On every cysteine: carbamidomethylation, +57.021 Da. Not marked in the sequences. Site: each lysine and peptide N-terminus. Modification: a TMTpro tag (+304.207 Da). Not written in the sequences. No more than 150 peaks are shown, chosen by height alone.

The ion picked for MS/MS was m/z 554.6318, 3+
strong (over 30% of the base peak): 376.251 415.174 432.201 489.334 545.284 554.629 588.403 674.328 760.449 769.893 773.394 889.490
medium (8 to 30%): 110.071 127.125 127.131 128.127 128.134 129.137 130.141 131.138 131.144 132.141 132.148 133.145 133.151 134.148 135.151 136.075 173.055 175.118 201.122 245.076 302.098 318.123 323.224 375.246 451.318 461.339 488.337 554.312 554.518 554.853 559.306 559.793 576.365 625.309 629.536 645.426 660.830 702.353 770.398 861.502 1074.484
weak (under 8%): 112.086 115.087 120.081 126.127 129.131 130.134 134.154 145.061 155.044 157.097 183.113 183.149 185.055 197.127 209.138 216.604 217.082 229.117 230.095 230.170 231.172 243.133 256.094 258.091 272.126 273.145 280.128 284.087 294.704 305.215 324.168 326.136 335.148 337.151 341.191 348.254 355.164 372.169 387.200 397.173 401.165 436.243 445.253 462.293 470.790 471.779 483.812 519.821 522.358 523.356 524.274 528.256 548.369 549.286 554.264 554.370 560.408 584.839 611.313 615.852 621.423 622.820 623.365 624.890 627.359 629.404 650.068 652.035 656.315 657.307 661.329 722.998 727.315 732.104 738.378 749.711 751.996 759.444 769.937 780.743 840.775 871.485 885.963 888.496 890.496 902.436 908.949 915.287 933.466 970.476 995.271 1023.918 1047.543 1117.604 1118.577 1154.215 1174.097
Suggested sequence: ALVGDEVELPCR
Confidence: near certain, 99%
Alternatives: -
Elemental formula: C65[13C]7H121N17[15N]2O23S
Calculated mass: 1660.8779 Da
Intensity explained: 66%
Protein: Myelin-oligodendrocyte glycoprotein (MOG, Q16653)
Precursor neutral mass: 1660.874 Da
Order taken from the database: none
Ions assigned: 175.118 is y1 +R | 335.148 is y2 +C | 432.201 is y3 +P | 216.604 is y3^2 | 545.284 is y4 +L | 273.145 is y4^2 | 674.328 is y5 +E | 773.394 is y6 +V | 387.200 is y6^2 | 902.436 is y7 +E | 1074.484 is y9 +GD | 376.251 is b1 +A | 489.334 is b2 +L | 588.403 is b3 +V | 645.426 is b4 +G | 760.449 is b5 +D | 889.490 is b6 +E | 1117.604 is b8 +VE | 318.123 is y2-NH3 | 415.174 is y3-NH3 | 528.256 is y4-NH3 | 656.315 is y5-H2O | 871.485 is b6-H2O | 348.254 is a1 | 461.339 is a2 | 560.408 is a3 | 861.502 is a6 | 554.629 is p^3 | 145.061 is internal-GD-CO | 157.097 is internal-VG | 173.055 is internal-GD | 201.122 is internal-EV-CO | 217.082 is internal-DE-CO | 229.117 is internal-EV | 230.095 is internal-PC-CO | 243.133 is internal-EL | 245.076 is internal-DE | 258.091 is internal-PC | 284.087 is internal-GDE-H2O | 302.098 is internal-GDE | 401.165 is internal-VGDE | 112.086 is immonium R-NH3 | 305.215 is cleaved tag | 126.127 is reporter ion | 127.125 is reporter ion | 127.131 is reporter ion | 128.127 is reporter ion | 128.134 is reporter ion | 129.131 is reporter ion | 129.137 is reporter ion | 130.134 is reporter ion | 130.141 is reporter ion | 131.138 is reporter ion | 131.144 is reporter ion | 132.141 is reporter ion | 132.148 is reporter ion | 133.145 is reporter ion | 133.151 is reporter ion | 134.148 is reporter ion | 134.154 is reporter ion | 135.151 is reporter ion | 890.496 is b6 13C

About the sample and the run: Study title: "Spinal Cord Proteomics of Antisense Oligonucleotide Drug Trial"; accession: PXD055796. Sample organism: Homo sapiens. Digestion enzyme: trypsin. Fragment spectra were generated by HCD and measured on Orbitrap Astral.